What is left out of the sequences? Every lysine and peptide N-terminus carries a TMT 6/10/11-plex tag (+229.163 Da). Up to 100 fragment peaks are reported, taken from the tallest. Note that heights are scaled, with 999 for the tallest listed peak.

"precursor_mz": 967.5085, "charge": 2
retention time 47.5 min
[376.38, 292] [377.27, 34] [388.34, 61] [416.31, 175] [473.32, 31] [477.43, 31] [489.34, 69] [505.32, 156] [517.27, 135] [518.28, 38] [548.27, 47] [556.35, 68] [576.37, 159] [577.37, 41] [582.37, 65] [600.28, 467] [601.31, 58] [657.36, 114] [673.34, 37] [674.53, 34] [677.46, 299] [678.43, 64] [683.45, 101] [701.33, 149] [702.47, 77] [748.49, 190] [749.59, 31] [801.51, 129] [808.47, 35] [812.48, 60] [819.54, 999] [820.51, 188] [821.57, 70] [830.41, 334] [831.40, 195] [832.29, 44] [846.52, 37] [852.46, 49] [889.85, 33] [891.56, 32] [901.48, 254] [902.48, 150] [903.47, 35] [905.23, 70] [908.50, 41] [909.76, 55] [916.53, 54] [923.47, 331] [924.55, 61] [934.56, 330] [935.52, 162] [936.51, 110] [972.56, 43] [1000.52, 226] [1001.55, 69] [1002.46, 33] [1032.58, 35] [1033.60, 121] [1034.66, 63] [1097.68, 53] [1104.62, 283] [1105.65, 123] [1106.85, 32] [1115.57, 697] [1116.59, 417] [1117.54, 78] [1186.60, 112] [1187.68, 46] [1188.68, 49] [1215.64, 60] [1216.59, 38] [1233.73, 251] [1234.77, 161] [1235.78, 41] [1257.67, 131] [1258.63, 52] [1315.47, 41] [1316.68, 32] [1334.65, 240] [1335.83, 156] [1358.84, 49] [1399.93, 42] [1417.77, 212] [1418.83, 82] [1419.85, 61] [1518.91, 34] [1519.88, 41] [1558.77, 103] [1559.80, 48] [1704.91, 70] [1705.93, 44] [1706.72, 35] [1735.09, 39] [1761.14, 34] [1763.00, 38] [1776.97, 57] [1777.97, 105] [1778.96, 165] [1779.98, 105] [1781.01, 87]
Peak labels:
* 376.38 = y1 +K
* 505.32 = y2 +E
* 576.37 = y3 +A
* 677.46 = y4 +T
* 748.49 = y5 +A
* 819.54 = y6 +A
* 934.56 = y7 +D
* 1033.60 = y8 +V
* 1104.62 = y9 +A
* 1233.73 = y10 +E
* 1334.65 = y11 +T
* 1417.77 = y12 +T[-18.0106]
* 1518.91 = y13 +T
* 416.31 = b2 +GE
* 517.27 = b3 +T
* 600.28 = b4 +T[-18.0106]
* 701.33 = b5 +T
* 830.41 = b6 +E
* 901.48 = b7 +A
* 1000.52 = b8 +V
* 1115.57 = b9 +D
* 1186.60 = b10 +A
* 1257.67 = b11 +A
* 1358.84 = b12 +T
* 1558.77 = b14 +AE
* 801.51 = y6-H2O
* 916.53 = y7-H2O
* 1215.64 = y10-H2O
* 582.37 = b4-H2O
* 683.45 = b5-H2O
* 812.48 = b6-H2O
* 1097.68 = b9-H2O
* 388.34 = a2
* 489.34 = a3
* 673.34 = a5
* 972.56 = a8
* 377.27 = y1 13C
* 518.28 = b3 13C
* 577.37 = y3 13C
* 601.31 = b4 13C
* 678.43 = y4 13C
* 702.47 = b5 13C
* 749.59 = y5 13C
* 820.51 = y6 13C
* 831.40 = b6 13C
* 902.48 = b7 13C
* 935.52 = y7 13C
* 1001.55 = b8 13C
* 1034.66 = y8 13C
* 1105.65 = y9 13C
* 1116.59 = b9 13C
* 1187.68 = b10 13C
* 1234.77 = y10 13C
* 1258.63 = b11 13C
* 1335.83 = y11 13C
* 1418.83 = y12 13C
* 1559.80 = b14 13C
Assignment: GETT[-18.0106]TEAVDAATAEK (75%); alternatively GETTT[-18.0106]EAVDAATAEK (10%)
The doubt is over which residue is modified.
Measured neutral mass: 1933.002 Da

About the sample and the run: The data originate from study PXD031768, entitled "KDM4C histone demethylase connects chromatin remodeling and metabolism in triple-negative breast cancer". The sample was prepared from Homo sapiens. The study asks how the histone demethylase KDM4C drives growth of KDM4C-amplified basal/triple-negative breast cancer, linking histone H3 tail clipping by cathepsin L to redox metabolism. Sample conditions: extract: KDM4C chromatin immunoprecipitation (RIME). Digested with trypsin. Fragmentation by CID; spectra measured on LTQ Orbitrap Velos. The fragment scans are low resolution (about ±0.5 m/z).